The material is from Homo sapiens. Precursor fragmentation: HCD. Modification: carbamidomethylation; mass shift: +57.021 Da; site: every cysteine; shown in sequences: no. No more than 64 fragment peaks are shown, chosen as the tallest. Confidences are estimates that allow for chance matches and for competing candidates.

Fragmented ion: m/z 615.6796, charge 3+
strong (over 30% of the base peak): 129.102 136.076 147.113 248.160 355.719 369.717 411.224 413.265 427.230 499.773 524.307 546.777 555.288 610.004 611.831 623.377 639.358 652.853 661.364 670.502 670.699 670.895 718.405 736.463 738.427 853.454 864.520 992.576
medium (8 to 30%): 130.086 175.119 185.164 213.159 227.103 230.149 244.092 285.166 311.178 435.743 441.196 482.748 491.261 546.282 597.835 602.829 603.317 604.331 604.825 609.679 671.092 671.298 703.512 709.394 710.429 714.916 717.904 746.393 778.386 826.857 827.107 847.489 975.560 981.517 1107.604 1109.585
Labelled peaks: 147.113 (y(1)), 248.160 (y(2)), 411.224 (y(3)), 524.307 (y(4)), 623.377 (y(5)), 736.463 (y(6)), 864.520 (y(7)), 992.576 (y(8)), 1107.604 (y(9)), 285.166 (b(2)), 413.265 (b(3)), 639.358 (b(5)), 738.427 (b(6)), 369.717 (b(6)++), 853.454 (b(7)), 427.230 (b(7)++), 981.517 (b(8)), 491.261 (b(8)++), 555.288 (b(9)++), 611.831 (b(10)++), 661.364 (b(11)++), 717.904 (b(12)++), 129.102 (y(1)-H2O), 130.086 (y(1)-NH3), 230.149 (y(2)-H2O), 847.489 (y(7)-NH3), 975.560 (y(8)-NH3), 311.178 (b(5)-H2O++), 482.748 (b(8)-NH3++), 546.282 (b(9)-H2O++), 546.777 (b(9)-NH3++), 602.829 (b(10)-H2O++), 603.317 (b(10)-NH3++), 652.853 (b(11)-NH3++), 709.394 (b(12)-NH3++), 710.429 (a(6)), 609.679 (p-H2O+++), 610.004 (p-NH3+++), 185.164 (internal IV-CO), 213.159 (internal IV), 227.103 (internal PE), 244.092 (internal DQ), 441.196 (internal PEVD), 136.076 (Imm-Y), 718.405 (b(12)++ isotope)
Match: RQKPEVDQQIVIYTK [0.99]
Calculated monoisotopic mass: 1844.0156 Da | Taxon: Homo sapiens | Stretches of unproven order: R1-Q2, P4-E5